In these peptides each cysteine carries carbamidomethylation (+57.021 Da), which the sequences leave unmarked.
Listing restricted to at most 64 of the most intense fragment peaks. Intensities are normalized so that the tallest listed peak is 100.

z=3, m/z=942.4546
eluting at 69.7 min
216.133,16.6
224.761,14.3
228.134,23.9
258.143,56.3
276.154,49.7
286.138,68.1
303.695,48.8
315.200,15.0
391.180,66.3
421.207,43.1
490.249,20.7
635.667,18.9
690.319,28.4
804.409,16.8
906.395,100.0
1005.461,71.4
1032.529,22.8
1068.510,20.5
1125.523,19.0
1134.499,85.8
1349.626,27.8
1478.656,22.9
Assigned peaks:
y8: 906.40
y10: 1134.50
y9: 1005.46
b3: 286.14
y3: 391.18
a3: 258.14
y2: 276.15
y6: 690.32
y12: 1349.63
int. NL: 228.13
y13: 1478.66
b9: 1032.53
y4: 490.25
b19^2: 1068.51
b7: 804.41
int. SK: 216.13
Likeliest peptide: LGDYKNLEVSVEESKEVTDAEVDEK - strong, 90%
Modified residues: none; Calculated monoisotopic mass: 2824.3502 Da; Mass error: -2.9 ppm; Share of listed intensity explained: 81%; Protein: Trigger factor (tig, Q8CWZ6); Residues the ladder does not order: L1-D3, Y4-L7, E8-V9, S10-E12, S14-K15, T18-D19, A20-E21, E24-K25

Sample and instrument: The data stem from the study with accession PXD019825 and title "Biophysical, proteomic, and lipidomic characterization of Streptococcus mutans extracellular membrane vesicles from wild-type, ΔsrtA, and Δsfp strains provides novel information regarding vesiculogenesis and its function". The sample originates from Streptococcus mutans serotype C. Experimental condition: material: cytoplasmic membrane; medium: Terleckyj defined medium; genotype: srtA deletion. The proteins had been digested by trypsin. Data were collected on Q Exactive HF.